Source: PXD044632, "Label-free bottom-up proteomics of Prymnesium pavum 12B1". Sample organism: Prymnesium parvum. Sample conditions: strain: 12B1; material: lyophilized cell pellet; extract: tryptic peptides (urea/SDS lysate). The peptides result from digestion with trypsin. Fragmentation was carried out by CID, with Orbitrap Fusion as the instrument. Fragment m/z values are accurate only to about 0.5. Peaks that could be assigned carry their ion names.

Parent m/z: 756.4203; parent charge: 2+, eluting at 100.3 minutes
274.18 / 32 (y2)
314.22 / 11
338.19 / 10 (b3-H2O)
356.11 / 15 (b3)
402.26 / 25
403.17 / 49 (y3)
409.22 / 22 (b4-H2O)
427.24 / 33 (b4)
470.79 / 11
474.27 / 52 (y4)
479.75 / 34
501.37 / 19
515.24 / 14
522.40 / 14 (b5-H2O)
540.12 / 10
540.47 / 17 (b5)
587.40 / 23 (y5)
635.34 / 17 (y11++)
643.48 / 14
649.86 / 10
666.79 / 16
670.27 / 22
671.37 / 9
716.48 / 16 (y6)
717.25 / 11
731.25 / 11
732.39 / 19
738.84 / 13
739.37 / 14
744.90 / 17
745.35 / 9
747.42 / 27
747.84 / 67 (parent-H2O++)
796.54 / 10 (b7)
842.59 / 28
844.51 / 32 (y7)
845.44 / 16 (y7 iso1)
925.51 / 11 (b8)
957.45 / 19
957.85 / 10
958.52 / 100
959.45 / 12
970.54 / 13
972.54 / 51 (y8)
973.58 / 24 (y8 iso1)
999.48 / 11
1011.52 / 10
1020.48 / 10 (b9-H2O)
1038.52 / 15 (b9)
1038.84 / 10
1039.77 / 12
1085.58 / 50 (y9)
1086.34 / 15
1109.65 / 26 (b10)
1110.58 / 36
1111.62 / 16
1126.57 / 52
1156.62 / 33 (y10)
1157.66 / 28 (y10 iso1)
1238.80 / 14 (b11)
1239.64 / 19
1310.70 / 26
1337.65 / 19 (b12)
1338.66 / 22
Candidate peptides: {"ELIALQQELAEVR": "99%"}
Mods: none
Formula: C66H114N18O22
Calculated monoisotopic mass: 1510.8355 Da
Precursor error: -6.3 ppm
Share of listed intensity explained: 49%
Cleavages seen: 11 of 12
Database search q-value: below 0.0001
Source protein: Uncharacterized protein (AB1Y20_021738, A0AB34JKK1)
Position in protein: 324-336
Organism: Prymnesium parvum